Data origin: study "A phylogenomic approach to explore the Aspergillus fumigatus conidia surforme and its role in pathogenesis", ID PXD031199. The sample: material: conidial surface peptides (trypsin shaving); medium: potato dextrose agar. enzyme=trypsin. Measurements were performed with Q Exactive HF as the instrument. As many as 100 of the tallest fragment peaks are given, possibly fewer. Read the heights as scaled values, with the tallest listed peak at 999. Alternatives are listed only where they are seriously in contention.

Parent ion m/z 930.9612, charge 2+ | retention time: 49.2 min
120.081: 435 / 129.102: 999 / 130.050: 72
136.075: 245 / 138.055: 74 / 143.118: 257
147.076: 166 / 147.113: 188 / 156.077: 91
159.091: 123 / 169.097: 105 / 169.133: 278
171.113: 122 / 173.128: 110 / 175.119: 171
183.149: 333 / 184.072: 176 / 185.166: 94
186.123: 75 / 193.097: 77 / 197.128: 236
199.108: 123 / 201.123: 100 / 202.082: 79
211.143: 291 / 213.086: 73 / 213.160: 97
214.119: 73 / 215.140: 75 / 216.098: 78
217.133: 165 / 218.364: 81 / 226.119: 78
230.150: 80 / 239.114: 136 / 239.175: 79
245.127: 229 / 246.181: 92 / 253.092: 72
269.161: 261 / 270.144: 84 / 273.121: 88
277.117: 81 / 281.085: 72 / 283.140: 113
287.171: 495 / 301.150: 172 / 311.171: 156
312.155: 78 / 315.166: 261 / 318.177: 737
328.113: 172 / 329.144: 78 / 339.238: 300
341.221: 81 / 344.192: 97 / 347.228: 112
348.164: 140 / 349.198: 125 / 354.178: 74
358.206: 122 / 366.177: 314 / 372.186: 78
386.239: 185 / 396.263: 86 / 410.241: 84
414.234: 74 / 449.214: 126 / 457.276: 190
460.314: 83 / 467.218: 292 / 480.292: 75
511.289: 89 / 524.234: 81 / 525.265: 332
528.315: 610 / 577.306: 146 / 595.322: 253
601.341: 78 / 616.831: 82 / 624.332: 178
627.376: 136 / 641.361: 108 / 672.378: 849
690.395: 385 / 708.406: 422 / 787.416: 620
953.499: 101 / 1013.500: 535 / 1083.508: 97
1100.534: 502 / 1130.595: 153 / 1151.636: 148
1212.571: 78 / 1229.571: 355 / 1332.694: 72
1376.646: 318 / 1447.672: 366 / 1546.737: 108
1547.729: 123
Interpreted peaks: y1 147.08 | y5 601.34 | y6 672.38 | y9 1013.50 | y10 1100.53 | y11 1229.57 | y12 1376.65 | y13 1447.67 | y14 1546.74 | b3 202.08 | b4 315.17 | b5 414.23 | y1-NH3 130.05 | y10-NH3 1083.51 | b3-H2O 184.07 | a4 287.17 | a5 386.24 | immonium F 120.08 | y14 isotope 1547.73
Likeliest peptide: GSGIVAFESPEDARNAIQ, 98%
Mods: none; Precursor error: +3.5 ppm; Cleavages seen: 10 of 17; Residues the ladder does not order: G1-G3, P10-D12, R14-I17